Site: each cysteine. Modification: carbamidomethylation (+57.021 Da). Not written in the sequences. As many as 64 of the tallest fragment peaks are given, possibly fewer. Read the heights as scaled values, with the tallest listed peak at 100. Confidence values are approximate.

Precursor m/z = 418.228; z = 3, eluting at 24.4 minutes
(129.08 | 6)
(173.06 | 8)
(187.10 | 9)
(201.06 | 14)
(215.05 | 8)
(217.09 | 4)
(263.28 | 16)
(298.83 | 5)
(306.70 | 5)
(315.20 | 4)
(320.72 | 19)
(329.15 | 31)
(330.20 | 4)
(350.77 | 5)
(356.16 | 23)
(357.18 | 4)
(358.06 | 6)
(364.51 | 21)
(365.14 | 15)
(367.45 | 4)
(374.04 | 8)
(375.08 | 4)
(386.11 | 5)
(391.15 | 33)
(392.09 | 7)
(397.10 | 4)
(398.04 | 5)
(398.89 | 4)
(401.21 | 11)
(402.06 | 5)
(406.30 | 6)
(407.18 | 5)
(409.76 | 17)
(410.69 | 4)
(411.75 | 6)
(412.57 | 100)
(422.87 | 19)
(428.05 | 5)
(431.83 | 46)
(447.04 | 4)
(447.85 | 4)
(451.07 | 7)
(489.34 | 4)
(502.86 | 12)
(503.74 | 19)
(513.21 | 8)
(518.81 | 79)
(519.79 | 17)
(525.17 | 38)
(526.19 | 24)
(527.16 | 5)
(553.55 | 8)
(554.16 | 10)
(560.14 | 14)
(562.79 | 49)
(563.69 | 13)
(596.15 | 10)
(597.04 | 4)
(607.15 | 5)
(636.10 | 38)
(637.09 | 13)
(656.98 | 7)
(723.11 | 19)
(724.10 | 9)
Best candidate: KFDEHAPPLAK [almost certain, 99%]
Theoretical neutral mass: 1251.6612 Da; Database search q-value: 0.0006; Precursor neutral mass: 1251.662 Da; Stretches of unproven order: E4-H5, P8-K11
Peak annotations: y2-NH3 = 201.06 | y5²⁺ = 263.28 | b5²⁺ = 329.15 | b6²⁺ = 364.51 | b3-NH3 = 374.04 | b3 = 391.15 | b3 13C = 392.09 | y4 = 428.05 | y8²⁺ = 431.83 | y9²⁺ = 489.34 | y5 = 525.17 | y10²⁺ = 562.79 | y6 = 596.15 | y6 13C = 597.04

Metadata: The proteins underwent trypsin digestion. Tandem mass spectra were obtained by CID. Fragment m/z values are accurate only to about 0.5.